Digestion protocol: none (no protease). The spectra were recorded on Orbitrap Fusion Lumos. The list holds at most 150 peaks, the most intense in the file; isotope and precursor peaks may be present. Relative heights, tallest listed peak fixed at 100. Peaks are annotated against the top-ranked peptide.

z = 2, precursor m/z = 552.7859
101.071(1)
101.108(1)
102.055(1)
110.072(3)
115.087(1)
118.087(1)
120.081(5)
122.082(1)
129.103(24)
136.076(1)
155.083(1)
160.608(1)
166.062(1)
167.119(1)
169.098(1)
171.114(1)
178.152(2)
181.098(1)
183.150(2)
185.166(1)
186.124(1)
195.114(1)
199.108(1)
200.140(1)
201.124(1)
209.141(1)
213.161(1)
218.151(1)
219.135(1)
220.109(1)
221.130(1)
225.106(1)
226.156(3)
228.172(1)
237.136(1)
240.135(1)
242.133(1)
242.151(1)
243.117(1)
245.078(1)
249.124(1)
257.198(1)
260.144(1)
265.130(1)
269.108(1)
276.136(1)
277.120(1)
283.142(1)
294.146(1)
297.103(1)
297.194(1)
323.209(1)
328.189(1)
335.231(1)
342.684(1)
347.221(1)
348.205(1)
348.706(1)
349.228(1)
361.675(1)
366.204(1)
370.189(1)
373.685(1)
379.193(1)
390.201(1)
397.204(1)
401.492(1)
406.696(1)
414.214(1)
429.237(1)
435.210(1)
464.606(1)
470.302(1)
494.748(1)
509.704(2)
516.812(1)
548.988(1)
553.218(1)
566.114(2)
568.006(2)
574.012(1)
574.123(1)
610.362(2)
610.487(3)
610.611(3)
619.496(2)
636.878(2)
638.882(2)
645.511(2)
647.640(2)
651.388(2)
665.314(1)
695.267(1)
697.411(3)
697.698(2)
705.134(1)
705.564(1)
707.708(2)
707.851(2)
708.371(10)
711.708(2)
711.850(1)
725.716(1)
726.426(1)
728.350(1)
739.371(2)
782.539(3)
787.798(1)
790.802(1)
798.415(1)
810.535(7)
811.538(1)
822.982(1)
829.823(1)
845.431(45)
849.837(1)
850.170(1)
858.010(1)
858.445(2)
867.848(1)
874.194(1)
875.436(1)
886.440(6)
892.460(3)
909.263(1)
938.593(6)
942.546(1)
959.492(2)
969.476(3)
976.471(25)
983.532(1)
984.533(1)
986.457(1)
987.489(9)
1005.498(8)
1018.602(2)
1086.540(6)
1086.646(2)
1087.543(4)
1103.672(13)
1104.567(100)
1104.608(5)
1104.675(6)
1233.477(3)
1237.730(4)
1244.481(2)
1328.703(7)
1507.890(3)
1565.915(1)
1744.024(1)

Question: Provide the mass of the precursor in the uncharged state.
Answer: Mass (neutral) 1103.557 Da, computed as (m/z − 1.00728) × 2.

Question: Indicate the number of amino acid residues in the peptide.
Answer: The peptide is 9 residues long.

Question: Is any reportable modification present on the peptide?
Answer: No, none.

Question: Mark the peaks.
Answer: 118.087 y1 +V; 219.135 y2 +T; 366.204 y3 +F; 708.371 y6 +ARD; 845.431 y7 +H; 976.471 y8 +M; 260.144 b2 +KM; 397.204 b3 +H; 739.371 b6 +ARD; 370.189 b6++; 886.440 b7 +F; 987.489 b8 +T; 201.124 y2-H2O; 414.214 y7-H2O++; 242.133 b2-H2O; 243.117 b2-NH3; 379.193 b3-H2O; 361.675 b6-NH3++; 435.210 b7-NH3++; 969.476 b8-H2O; 101.108 a1; 858.445 a7; 959.492 a8; 1104.567 parent; 110.072 immonium H; 120.081 immonium F

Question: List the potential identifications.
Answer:
1. KMHARDFTV | 0.99

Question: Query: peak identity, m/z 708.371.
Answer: m/z 708.371 corresponds to y6, i.e. the last 6 residues (ARDFTV), charge 1+.

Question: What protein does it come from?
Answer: Eukaryotic initiation factor 4A-I (EIF4A1, P60842), residues 291 to 299 (not unique: other genes encoding it, 1).

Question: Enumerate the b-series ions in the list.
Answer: b2, b3, b6, b7 and b8.